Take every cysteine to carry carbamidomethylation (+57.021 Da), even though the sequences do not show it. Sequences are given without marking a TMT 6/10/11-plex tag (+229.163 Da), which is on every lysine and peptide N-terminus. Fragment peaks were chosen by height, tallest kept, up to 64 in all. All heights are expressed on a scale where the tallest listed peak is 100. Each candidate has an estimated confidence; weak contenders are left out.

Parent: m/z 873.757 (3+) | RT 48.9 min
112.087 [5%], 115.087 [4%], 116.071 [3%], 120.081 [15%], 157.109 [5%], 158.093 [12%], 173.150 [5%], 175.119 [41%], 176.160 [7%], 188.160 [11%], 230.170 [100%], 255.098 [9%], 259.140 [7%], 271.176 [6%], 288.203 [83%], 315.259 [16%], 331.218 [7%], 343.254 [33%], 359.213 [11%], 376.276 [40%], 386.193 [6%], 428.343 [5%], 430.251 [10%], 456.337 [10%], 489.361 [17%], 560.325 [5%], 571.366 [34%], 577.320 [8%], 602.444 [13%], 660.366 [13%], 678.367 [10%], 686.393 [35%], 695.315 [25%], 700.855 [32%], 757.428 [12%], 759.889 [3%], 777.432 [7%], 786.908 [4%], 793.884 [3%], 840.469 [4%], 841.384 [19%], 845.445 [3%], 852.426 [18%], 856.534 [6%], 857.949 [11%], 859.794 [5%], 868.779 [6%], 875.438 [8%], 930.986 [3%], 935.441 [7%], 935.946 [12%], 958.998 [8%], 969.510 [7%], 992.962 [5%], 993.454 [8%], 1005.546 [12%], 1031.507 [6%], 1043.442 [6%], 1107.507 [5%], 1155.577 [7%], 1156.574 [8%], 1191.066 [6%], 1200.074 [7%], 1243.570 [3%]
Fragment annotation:
| m/z | ion |
|---|---|
| 175.12 | y1 +R |
| 841.38 | y6 |
| 1043.44 | y8 +SD |
| 700.86 | y9²⁺ +K |
| 793.88 | y11²⁺ +AD |
| 343.25 | b1 +L |
| 456.34 | b2 +L |
| 571.37 | b3 +D |
| 686.39 | b4 +D |
| 757.43 | b5 +A |
| 157.11 | y1-H2O |
| 158.09 | y1-NH3 |
| 259.14 | y2-NH3 |
| 695.32 | y5-NH3 |
| 840.47 | b6-CH4SO |
| 969.51 | b7-CH4SO |
| 1155.58 | b9-CH4SO |
| 315.26 | a1 |
| 428.34 | a2 |
| 852.43 | p-CH4SO³⁺ |
| 560.33 | internal DKS |
| 112.09 | imm R-NH3 |
| 120.08 | imm F |
| 230.17 | intact tag |
| 1156.57 | b9-CH4SO+i |
Sequences that fit:
- LLDDAM[+15.9949]EADKSDEW[+31.9898]FATR - 0.85
Mods: oxidation on M6 and dioxidation on W14; Elemental formula: C107[13C]8H177N25[15N]2O40S; Theoretical neutral mass: 2618.2576 Da; Bond coverage: 10 of 17; Source protein: Glyoxalase domain-containing protein 4 (Glod4, Q9CPV4); Location: 274-291; Taxon: Mus musculus; Precursor neutral mass: 2618.249 Da; Residues the ladder does not order: M6-E7, A8-D9, S11-D12, E13-T17

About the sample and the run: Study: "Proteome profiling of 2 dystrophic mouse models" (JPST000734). The specimen is from Mus musculus. Sample conditions: strain: C57BL/6 background; material: tibialis anterior muscle; health: mixed: healthy and Duchenne muscular dystrophy models; time: 80 weeks of age; multiplexed genotypes: wild type, mdx, mdx52 (3 mice each); fraction: IEF fraction 13. The digesting enzyme was trypsin. How were the spectra acquired? On Q Exactive, using HCD.